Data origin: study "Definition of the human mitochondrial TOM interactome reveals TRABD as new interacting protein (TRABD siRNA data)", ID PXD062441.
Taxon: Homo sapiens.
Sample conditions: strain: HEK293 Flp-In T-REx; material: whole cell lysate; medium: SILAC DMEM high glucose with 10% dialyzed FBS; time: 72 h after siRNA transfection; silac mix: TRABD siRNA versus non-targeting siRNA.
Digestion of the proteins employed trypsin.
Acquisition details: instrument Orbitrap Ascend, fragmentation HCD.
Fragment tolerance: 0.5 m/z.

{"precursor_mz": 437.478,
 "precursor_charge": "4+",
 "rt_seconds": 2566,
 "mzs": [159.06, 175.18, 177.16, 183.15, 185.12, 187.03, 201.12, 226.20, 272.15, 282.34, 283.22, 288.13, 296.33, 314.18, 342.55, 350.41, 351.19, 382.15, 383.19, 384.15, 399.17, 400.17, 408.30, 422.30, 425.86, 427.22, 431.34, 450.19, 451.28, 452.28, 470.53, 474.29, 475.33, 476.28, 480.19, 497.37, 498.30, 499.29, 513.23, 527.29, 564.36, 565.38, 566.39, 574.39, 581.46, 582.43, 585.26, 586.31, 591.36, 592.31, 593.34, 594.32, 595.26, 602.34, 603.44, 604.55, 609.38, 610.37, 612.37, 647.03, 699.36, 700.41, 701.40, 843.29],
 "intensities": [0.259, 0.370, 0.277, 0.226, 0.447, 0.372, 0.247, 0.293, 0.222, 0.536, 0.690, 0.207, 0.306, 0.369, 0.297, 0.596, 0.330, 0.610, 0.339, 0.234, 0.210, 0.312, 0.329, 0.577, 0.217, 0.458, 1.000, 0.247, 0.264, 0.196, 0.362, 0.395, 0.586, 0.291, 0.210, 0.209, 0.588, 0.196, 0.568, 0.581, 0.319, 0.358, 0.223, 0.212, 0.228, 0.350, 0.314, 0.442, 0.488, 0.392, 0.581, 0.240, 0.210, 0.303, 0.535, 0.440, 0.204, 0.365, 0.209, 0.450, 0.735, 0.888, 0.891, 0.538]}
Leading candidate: YGAHNYHPLPVALER[Label:13C(6)15N(4)] (secure)
Cleavages seen: 7 of 14
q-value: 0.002
Organism: Homo sapiens
Precursor neutral mass: 1745.883 Da
Order not shown by the fragments: Y1-N5, Y6-H7, P8-L9, P10-V11
Peak annotations: 185.12 y1, 314.18 y2, 427.22 y3, 498.30 y4, 272.15 b5++, 843.29 b7, 422.30 b7++, 527.29 b9++, 480.19 y4-H2O or y12-H2O+++, 499.29 y4 isotope